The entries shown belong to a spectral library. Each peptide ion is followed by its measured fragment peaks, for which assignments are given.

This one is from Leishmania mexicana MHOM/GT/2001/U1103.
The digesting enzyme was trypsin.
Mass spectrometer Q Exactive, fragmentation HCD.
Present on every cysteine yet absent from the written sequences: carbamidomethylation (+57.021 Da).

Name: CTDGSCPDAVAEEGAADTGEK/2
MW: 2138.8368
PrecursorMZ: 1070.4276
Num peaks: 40
213.0871 11 int. PD
234.0911 28 a2
234.1448 29
262.0852 30 b2
284.1237 39 int. PDA
291.1661 99
333.1770 23 y3
355.1980 12
377.1104 32 b3
404.2497 64
434.1367 15 b4
434.2242 71 y4
444.1564 19 int. CPDA
503.1570 21 b5-H2O
515.2855 22
546.2690 22
549.2532 31 y5
581.3396 35
620.2906 43 y6
629.3395 12
645.3405 42
691.3339 11 y7
748.3447 60 y8
877.3917 40 y9
956.4710 23
1006.4272 40 y10
1026.4352 11
1027.4913 25
1038.4935 30
1048.4874 19
1077.4648 100 y11
1091.4838 22
1148.5255 11
1176.5374 45 y12
1212.5729 21
1247.5841 32 y13
1459.6536 94 y15
1544.6610 11
1619.7140 12 y16
1758.8003 12
Certainty: 99%

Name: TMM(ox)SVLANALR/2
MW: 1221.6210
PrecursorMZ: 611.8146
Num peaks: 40
187.1071 15 int. SV
201.1232 69
205.1003 40 a2
217.0637 10 int. M(ox)S-H2O
229.1184 8
233.0954 18 b2
235.0742 16 int. M(ox)S
271.1767 11 y2-NH3
288.1154 13
288.2026 8 y2
301.1284 13
316.1298 12 b3-CH4SO
319.1102 8
334.1436 15 int. M(ox)SV
370.2076 8 int. LANA
380.1307 7 b3
414.2128 8
435.2711 10
449.1525 9 b4-H2O
473.2827 16 y4
506.2760 10
544.3197 54 y5
548.3539 22
635.3223 15
657.4040 100 y6
663.3809 9
664.3819 11
734.3867 12
756.4727 32 y7
765.4226 10
821.4185 32
825.4938 8 y8-H2O
843.5036 96 y8
879.4567 12
899.5103 9
926.5414 70 y9-CH4SO
934.4959 11
976.4840 9
990.5401 14 y9
993.5018 17
Certainty: 90%

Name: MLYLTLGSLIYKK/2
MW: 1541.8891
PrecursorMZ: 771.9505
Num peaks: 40
187.1443 6 int. LT-CO
191.9084 3
197.1289 7 int. LT-H2O
214.8783 4
215.1395 7 int. LT
217.1366 100 a2
238.4096 4
240.1341 8 int. LGS-H2O
245.1320 73 b2
249.1591 34 int. LY-CO
258.1438 9 int. LGS
273.0273 4
275.2084 10 y2
277.1545 24 int. LY
292.1646 20 int. YK
341.1804 5
353.2188 5
360.1918 9 int. YLT-H2O
371.2293 11 int. LGSL
378.2008 8 int. YLT
408.1960 33 b3
438.2714 28 y3
454.2639 18
455.4160 5
472.2775 6
551.3530 21 y4
567.3455 7
585.3633 8
730.4177 7
748.3834 5
808.4976 38 y7
861.5139 6
895.3867 6
921.5709 16 y8
1022.6239 55 y9
1121.5874 6
1135.7050 18 y10
1151.5229 6
1298.7479 9
1299.7773 9
Certainty: 99%